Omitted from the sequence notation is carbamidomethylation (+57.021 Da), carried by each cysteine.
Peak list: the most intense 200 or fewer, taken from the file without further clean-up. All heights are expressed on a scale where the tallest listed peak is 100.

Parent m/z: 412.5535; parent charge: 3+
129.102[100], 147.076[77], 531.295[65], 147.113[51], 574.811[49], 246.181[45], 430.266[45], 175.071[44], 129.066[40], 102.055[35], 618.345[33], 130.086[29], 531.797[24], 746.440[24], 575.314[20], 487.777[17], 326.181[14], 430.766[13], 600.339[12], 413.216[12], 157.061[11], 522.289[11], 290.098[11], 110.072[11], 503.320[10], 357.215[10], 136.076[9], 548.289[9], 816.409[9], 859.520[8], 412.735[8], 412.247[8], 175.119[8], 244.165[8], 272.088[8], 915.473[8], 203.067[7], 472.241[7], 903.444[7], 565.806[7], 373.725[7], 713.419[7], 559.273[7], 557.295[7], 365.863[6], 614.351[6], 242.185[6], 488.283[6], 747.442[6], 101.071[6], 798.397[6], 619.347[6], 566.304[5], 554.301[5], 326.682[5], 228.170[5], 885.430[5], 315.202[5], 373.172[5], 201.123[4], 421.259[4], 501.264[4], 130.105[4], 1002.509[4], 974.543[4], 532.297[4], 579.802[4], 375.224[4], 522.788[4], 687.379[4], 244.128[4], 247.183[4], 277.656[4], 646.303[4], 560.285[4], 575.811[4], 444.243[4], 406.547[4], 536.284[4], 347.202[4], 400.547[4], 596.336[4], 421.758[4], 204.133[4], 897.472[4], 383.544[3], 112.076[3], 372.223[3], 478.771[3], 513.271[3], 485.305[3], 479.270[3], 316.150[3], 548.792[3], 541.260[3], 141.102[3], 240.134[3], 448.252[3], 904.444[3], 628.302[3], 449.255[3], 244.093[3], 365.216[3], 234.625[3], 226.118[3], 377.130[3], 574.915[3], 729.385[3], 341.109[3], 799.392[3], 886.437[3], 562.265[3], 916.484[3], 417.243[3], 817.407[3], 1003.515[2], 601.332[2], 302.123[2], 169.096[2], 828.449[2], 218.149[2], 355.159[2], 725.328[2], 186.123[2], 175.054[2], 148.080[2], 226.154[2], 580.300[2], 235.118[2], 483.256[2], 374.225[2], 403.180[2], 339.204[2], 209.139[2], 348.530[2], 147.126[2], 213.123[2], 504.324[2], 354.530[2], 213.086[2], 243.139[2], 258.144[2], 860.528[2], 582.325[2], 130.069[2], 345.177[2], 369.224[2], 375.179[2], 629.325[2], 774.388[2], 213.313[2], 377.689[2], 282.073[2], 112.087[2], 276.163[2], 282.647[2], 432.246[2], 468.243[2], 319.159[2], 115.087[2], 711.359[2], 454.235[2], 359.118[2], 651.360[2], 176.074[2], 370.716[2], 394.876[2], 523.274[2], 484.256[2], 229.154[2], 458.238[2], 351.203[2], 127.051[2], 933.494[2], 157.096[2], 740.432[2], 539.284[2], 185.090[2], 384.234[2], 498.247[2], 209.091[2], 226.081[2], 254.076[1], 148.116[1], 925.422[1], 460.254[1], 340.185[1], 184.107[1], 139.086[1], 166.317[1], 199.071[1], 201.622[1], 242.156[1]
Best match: SSSDLKDKEVK (prob. 99%)
PTMs: none; Molecular formula: C51H90N14O21; Theoretical neutral mass: 1234.6405 Da; Error: -1.5 ppm; Share of listed intensity explained: 67%; Bonds covered: 10 of 10; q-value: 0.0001; Protein: Triadin (Trdn, E9Q9K5); Protein positions: 459-469; Species: Mus musculus
Ions assigned:
Imm-E 102.055
y1-H2O 129.102
y1-NH3 130.086
y1-H2O 13C 130.105
a2 147.076
y1 147.113
a2 13C 148.080
y1 13C 148.116
b2-H2O 157.061
b2 175.071
b2 13C 176.074
internal SD 203.067
y2-H2O 228.170
y2-NH3 229.154
internal KE-H2O 240.134
internal LK 242.185
b3-H2O 244.093
internal KD 244.128
y2 246.181
y2 13C 247.183
internal KE 258.144
internal SSD-H2O 272.088
internal SSD 290.098
internal SDL 316.150
y9³⁺ 354.530
internal DKE-H2O 355.159
y3-H2O 357.215
b4-H2O 359.118
internal KDK 372.223
internal DKE 373.172
y6²⁺ 373.725
y6²⁺ 13C 374.225
y3 375.224
b4 377.130
y10³⁺ 383.544
internal SSDL 403.180
parent-H2O³⁺ 406.547
y7-H2O²⁺ 421.259
y7-H2O²⁺ 13C 421.758
y7²⁺ 430.266
y7²⁺ 13C 430.766
internal SDLK 444.243
internal DLKD 472.241
y8-H2O²⁺ 478.771
y8-H2O²⁺ 13C 479.270
y4-H2O 485.305
y8²⁺ 487.777
y8²⁺ 13C 488.283
internal KDKE 501.264
y4 503.320
y4 13C 504.324
y9-H2O²⁺ 522.289
y9-H2O²⁺ 13C 522.788
y9²⁺ 531.295
y9²⁺ 13C 531.797
y9²⁺ 13C2 532.297
y10-H2O²⁺ 565.806
y10-H2O²⁺ 13C 566.304
y10²⁺ 574.811
y10²⁺ 13C 575.314
y10²⁺ 13C2 575.811
y5-H2O 600.339
y5 618.345
y5 13C 619.347
y6 746.440
y6 13C 747.442
y7 859.520
y7 13C 860.528
y8 974.543

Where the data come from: The analysed material came from Mus musculus. Recorded for this sample: genotype: wild type; material: skeletal muscle; extract: integral membrane fraction (carbonate-extracted); time: adult. Protease: trypsin.